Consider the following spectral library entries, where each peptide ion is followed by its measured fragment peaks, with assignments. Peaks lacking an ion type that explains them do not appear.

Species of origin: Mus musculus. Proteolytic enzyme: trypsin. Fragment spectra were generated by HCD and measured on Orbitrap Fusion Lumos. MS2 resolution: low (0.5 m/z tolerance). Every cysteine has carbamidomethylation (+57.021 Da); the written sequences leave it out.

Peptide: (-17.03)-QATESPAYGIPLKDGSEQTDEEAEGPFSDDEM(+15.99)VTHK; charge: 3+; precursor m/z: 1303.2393
284.1 15 y2+
385.2 22 y3+
482.2 24 b5-H2O+
500.2 38 b5+
579.2 15 b6-H2O+
668.2 55 b7+
690.2 40 y12++
760.3 25 y6+
789.8 23 y14++
831.2 27 b8+
875.3 18 y7+
888.3 51 b9+
889.3 21 b9+ isotope
918.9 20 y16++
990.4 17 y8+
1001.4 24 b10+
1077.4 19 y9+
1137.0 35 y31+++
1227.9 17 y22++
1297.6 61 precursor-H2O+++
1321.5 35 y11+
1322.5 29 y11+ isotope
1378.5 58 y12+
1379.5 39 y12+ isotope
1454.5 100 y26++
1507.6 32 y13+
1508.7 17 y13+ isotope
1539.5 29 y28++
1705.0 26 y31++
Estimated confidence: secure, 99%

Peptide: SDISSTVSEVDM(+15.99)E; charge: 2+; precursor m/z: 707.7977
203.1 24 b2+
295.1 56 y2+
316.1 39 b3+
385.2 27 b4-H2O+
403.1 38 b4+
410.1 100 y3+
472.2 41 b5-H2O+
509.2 41 y4+
672.3 41 b7-H2O+
698.3 50 precursor-H2O++
725.2 65 y6+
806.3 24 y7-H2O+
Estimated confidence: secure, 99%

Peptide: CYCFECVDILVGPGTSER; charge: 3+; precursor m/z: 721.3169
323.7 13 y6++
352.1 6 y7++
484.1 6 b3+
510.2 12 b7++
549.2 6 y5+
567.6 11 b8++
624.2 11 b9++
631.2 7 b4+
646.3 54 y6+
647.2 15 y6+ isotope
703.3 100 y7+
760.1 12 b5+
761.2 7 b5+ isotope
802.4 42 y8+
803.3 14 y8+ isotope
910.9 7 y16-H2O++
915.4 17 y9+
916.3 10 y9+ isotope
920.2 13 b6+
1019.3 7 b7+
1134.3 46 b8+
1135.3 26 b8+ isotope
1247.4 19 b9+
1248.3 13 b9+ isotope
Estimated confidence: secure, 99%

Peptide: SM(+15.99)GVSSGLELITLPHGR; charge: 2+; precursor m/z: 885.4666
232.2 7 y2+
235.1 17 b2+
292.0 7 b3+
363.1 23 a4+
369.1 9 y3+
391.2 15 b4+
466.2 100 y4+
467.1 17 y4+ isotope
478.1 6 b5+
579.2 10 y5+
680.3 36 y6+
681.2 9 y6+ isotope
759.4 6 y15-H2O++
768.3 11 y15++
793.4 29 y7+
794.4 15 y7+ isotope
836.3 6 a9+
846.2 9 b9-H2O+
864.5 10 b9+
876.4 7 precursor-H2O++
906.4 16 y8+
977.3 10 b10+
1017.4 13 y9-H2O+
1035.4 24 y9+
1036.5 11 y9+ isotope
1090.4 20 b11+
1091.4 6 b11+ isotope
1205.6 10 y11+
1206.5 8 y11+ isotope
1286.6 8 b13-H2O+
1287.5 7 b13-H2O+ isotope
1292.7 17 y12+
1293.6 10 y12+ isotope
1379.7 55 y13+
1380.7 29 y13+ isotope
Estimated confidence: secure, 99%